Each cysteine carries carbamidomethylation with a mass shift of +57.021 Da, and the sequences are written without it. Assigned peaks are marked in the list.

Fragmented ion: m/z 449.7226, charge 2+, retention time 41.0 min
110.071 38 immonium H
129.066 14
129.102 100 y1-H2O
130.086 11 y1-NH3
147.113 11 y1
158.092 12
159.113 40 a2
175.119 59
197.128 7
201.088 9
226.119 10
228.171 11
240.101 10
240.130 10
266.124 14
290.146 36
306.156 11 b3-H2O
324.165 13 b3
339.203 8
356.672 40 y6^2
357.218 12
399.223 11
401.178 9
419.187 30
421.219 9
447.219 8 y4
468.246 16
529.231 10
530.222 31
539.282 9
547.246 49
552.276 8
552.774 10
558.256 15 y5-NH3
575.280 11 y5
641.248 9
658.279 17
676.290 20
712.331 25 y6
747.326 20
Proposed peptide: SVHQEGNK 0.98
Modifications: none | Precursor error: +0.2 ppm | Explained intensity: 41% | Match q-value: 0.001 | Observed mass: 897.431 Da

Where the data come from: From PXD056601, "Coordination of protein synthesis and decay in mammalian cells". The sample under study is from Mus musculus. The proteins had been digested by trypsin. Spectra were recorded on Orbitrap Exploris 480 using HCD fragmentation.